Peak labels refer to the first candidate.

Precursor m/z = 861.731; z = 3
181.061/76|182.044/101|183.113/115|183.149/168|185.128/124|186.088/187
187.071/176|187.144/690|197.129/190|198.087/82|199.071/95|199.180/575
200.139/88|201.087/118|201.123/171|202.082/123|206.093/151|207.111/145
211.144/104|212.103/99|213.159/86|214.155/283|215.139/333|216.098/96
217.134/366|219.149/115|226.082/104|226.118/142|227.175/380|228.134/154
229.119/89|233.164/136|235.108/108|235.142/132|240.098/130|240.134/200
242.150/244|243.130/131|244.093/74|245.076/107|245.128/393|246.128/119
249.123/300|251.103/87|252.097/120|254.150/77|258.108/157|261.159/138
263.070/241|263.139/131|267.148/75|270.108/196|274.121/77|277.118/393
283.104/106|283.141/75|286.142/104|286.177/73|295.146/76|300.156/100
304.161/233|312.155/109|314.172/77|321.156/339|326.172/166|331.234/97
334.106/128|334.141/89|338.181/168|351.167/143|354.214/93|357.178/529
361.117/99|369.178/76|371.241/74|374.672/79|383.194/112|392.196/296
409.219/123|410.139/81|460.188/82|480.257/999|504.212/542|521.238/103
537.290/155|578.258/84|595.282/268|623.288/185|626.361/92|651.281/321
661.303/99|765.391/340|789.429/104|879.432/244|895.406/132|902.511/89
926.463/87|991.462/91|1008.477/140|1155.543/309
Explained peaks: 338.18 (y2 +YR); 409.22 (y3 +A); 480.26 (y4 +A); 595.28 (y5 +D); 765.39 (y7 +GI); 383.19 (y7(2+)); 879.43 (y8 +N); 1008.48 (y9 +E); 1155.54 (y10 +F); 242.15 (b2 +[+57.0215]-IA); 357.18 (b3 +D); 504.21 (b4 +M[+15.9949]); 651.28 (b5 +F); 895.41 (b7 +PF); 321.16 (y2-NH3); 392.20 (y3-NH3); 578.26 (y5-NH3); 214.16 (a2); 623.29 (a5); 258.11 (internal DAA); 286.14 (internal GID); 300.16 (internal IDA); 334.11 (internal ADM[+15.9949]); 334.14 (internal FEG); 410.14 (internal DM[+15.9949]F); 521.24 (internal PFFE)
Candidate sequences:
1. [+57.0215]-IADM[+15.9949]FPFFEGTVFENGIDAAYR - 0.75
2. something unlisted - 0.25

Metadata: The digesting enzyme was trypsin. Precursor fragmentation: HCD.